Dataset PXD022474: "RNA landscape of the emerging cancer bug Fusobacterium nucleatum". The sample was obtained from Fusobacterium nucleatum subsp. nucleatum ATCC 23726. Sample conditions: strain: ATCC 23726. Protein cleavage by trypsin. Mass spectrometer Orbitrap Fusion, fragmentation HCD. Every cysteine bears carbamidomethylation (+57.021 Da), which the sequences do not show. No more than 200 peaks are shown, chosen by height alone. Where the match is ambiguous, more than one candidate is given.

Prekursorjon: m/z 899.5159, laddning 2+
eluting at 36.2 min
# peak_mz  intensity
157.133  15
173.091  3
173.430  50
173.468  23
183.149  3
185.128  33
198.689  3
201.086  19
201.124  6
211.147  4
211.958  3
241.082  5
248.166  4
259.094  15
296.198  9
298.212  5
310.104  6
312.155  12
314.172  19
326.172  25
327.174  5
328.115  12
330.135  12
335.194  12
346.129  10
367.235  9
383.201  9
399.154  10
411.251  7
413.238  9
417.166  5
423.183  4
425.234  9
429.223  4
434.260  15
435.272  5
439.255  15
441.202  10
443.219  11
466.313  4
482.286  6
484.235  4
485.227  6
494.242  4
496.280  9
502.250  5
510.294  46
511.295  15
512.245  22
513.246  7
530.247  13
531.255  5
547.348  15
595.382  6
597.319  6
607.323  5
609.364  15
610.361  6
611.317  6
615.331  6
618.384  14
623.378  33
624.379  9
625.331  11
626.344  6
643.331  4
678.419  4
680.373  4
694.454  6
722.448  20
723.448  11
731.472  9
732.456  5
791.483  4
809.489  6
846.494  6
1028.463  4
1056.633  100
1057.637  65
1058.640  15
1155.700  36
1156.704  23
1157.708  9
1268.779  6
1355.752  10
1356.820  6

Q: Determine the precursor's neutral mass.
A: Applying (m/z − 1.00728) × 2 yields 1797.017 Da.

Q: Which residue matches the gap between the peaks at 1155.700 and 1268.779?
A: Observed difference: 113.079. Matching residue: leucine or isoleucine (L/I). Residue mass: 113.084.

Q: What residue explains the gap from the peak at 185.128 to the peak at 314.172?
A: The interval measures 129.044 and matches glutamate (E), residue mass 129.043.

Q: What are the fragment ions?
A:
mz,ion
248.166,y2 +TK
335.194,y3 +S
434.260,y4 +V
547.348,y5 +I
618.384,y6 +A
731.472,y7 +I
846.494,y8 +D
1056.633,y10 +PL
1155.700,y11 +V
1268.779,y12 +I
678.419,y13(2+) +S
185.128,b2 +LA
314.172,b3 +E
443.219,b4 +E
530.247,b5 +S
643.331,b6 +I
512.245,b5-H2O
157.133,a2
502.250,a5
298.212,internal IAI
326.172,internal PLD
413.238,internal LDIA
439.255,internal PLDI
510.294,internal PLDIA
623.378,internal PLDIAI
327.174,internal PLD 13C
511.295,internal PLDIA 13C
513.246,b5-H2O 13C
531.255,b5 13C
624.379,internal PLDIAI 13C
1057.637,y10 13C
1058.640,y10 13C2
1156.704,y11 13C
1157.708,y11 13C2

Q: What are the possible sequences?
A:
1. LAEESIVPLDIAIVSTK, probability 99%

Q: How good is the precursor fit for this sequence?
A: Expected m/z 899.5140; deviation +2.1 ppm.

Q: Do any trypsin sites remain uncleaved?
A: No missed sites.

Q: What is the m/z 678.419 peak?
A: That's y13(2+) at m/z 678.419, in other words the last 13 residues (SIVPLDIAIVSTK), charge 2+.